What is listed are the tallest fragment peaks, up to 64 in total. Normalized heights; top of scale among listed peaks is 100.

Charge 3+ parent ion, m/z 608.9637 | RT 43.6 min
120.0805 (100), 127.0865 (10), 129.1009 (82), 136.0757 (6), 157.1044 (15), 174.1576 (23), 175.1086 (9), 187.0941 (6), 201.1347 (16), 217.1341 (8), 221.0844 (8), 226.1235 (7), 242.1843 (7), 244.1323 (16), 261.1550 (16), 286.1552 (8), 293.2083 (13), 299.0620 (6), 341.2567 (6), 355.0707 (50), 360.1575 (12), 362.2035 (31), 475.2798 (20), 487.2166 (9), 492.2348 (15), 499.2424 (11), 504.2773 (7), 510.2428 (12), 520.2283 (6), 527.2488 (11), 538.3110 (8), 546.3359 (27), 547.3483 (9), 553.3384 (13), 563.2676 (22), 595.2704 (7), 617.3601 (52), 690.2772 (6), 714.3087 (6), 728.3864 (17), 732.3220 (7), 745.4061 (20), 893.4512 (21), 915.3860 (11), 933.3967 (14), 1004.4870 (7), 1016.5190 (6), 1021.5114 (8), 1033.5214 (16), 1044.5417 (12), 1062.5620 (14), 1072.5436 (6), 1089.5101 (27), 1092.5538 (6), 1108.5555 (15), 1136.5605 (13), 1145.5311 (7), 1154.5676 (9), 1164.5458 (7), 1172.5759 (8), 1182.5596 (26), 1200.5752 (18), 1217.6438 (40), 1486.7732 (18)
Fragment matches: 261.1550 -> y2 +NK; 362.2035 -> y3 +T; 475.2798 -> y4 +I; 617.3601 -> y6 +AA; 745.4061 -> y7 +Q; 244.1323 -> b3 +VGS; 732.3220 -> b7; 933.3967 -> b9 +SN; 728.3864 -> y7-NH3; 714.3087 -> b7-H2O; 915.3860 -> b9-H2O; 129.1009 -> a2; 360.1575 -> PFD internal; 690.2772 -> PFDESN internal; 120.0805 -> F immonium
Best hit: VGSPFDESNFQAAITNK (99%)
PTMs: none | Formula: C80H121N21O28 | Explained intensity: 39% | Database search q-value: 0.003 | Neutral mass: 1823.869 Da | Residues the ladder does not order: V1-S3, P4-E7, S8-N9, N16-K17

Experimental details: The proteins were cleaved with trypsin.